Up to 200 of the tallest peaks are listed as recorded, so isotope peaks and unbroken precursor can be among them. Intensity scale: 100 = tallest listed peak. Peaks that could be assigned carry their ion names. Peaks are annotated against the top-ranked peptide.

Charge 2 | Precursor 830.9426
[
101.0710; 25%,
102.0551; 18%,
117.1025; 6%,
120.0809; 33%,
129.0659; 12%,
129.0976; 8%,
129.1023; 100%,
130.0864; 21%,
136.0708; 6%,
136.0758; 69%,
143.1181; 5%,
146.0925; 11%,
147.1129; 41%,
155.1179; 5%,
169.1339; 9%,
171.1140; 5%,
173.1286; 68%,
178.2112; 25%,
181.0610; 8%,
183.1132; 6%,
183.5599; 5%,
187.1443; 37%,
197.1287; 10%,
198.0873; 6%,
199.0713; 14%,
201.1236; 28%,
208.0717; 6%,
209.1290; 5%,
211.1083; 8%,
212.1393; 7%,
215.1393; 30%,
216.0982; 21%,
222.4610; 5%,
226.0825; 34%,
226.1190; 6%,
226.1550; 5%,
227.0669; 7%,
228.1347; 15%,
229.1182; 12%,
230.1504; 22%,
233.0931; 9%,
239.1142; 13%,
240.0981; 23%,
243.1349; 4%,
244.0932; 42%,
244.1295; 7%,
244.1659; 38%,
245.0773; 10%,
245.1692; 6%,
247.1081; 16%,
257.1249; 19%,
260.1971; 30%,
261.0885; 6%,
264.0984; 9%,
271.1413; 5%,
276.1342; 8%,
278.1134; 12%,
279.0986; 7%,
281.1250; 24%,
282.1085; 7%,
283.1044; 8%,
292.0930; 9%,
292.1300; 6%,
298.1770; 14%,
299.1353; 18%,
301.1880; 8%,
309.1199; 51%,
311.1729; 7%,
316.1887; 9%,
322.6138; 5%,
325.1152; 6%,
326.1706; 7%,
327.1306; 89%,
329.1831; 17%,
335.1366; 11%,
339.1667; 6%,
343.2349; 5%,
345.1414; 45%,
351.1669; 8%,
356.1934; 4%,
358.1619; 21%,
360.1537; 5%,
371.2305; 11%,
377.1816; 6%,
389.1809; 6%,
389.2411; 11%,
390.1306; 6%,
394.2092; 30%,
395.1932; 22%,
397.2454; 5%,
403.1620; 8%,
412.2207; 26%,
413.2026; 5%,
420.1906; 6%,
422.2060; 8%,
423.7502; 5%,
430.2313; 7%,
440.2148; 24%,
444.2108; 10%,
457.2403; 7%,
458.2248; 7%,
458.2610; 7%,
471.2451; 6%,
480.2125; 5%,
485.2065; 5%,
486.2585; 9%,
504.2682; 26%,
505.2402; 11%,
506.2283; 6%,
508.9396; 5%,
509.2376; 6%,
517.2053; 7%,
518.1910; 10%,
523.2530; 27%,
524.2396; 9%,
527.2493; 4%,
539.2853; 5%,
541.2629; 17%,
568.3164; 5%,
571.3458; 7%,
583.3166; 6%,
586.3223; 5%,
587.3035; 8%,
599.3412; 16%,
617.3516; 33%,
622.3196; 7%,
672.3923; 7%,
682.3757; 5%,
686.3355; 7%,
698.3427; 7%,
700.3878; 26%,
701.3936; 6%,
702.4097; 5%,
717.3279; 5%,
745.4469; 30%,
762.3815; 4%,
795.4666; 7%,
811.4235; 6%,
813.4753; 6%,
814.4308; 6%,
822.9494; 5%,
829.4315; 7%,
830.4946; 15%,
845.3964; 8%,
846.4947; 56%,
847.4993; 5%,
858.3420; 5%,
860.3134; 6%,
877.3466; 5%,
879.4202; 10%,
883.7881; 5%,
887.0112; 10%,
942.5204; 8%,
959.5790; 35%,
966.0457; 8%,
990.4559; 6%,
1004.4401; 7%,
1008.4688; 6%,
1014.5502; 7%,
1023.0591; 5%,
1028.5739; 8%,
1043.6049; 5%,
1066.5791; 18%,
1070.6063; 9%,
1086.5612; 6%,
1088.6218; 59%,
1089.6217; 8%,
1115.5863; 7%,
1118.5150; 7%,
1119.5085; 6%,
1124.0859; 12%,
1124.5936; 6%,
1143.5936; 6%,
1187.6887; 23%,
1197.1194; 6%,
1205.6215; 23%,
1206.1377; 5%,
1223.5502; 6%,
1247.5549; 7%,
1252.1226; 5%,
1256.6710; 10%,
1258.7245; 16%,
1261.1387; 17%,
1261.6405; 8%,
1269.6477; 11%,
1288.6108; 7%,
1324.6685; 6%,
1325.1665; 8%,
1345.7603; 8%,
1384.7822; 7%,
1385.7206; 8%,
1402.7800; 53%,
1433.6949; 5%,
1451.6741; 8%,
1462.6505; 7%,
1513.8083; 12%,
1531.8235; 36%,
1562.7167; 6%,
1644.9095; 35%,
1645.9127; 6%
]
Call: not identified
Measured neutral mass: 1659.871 Da

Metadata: This sample is of Borreliella burgdorferi origin. Sample details: run type: fraction series; strain: B31-5A4; extract: total proteome, high pH reversed-phase fractionation; fraction: fraction 14.